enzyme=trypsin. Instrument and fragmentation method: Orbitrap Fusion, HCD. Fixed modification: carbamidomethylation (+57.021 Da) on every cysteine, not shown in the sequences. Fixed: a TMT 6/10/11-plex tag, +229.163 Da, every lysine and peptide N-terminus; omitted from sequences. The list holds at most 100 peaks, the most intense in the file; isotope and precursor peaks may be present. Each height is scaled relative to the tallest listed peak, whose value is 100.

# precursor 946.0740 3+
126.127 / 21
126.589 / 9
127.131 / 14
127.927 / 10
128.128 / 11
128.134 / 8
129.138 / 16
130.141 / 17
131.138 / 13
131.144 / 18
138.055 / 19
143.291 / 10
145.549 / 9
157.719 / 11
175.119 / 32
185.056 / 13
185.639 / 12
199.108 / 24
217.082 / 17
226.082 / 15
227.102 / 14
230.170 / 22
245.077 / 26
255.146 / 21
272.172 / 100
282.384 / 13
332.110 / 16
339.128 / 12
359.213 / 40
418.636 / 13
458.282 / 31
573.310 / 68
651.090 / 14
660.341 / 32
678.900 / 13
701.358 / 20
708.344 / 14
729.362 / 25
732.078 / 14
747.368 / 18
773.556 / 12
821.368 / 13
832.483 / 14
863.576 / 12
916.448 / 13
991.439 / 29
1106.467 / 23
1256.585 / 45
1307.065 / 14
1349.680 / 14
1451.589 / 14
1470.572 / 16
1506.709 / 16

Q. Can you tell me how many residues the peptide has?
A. Peptide length = 23 residues.

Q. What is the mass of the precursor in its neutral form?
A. The m/z less the proton mass (1.00728), all multiplied by 3, is 2835.200 Da.

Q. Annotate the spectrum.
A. 175.119: y1, 272.172: y2, 701.358: y6, 916.448: y8, 1256.585: y11, 359.213: b1, 458.282: b2, 573.310: b3, 660.341: b4, 747.368: b5, 991.439: b7, 1106.467: b8, 1451.589: b11, 255.146: y2-NH3, 729.362: b5-H2O, 199.108: internal EP-CO, 217.082: internal SE, 227.102: internal EP, 245.077: internal ED, 332.110: internal SED, 230.170: intact tag, 126.127: reporter ion, 127.131: reporter ion, 128.128: reporter ion, 128.134: reporter ion, 129.138: reporter ion, 130.141: reporter ion, 131.138: reporter ion, 131.144: reporter ion

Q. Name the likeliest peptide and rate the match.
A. EVDSSEDDTDEEPENSQATQEPR - 0.99

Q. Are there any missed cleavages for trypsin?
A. It has none.

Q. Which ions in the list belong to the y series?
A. y1, y2, y6, y8 and y11.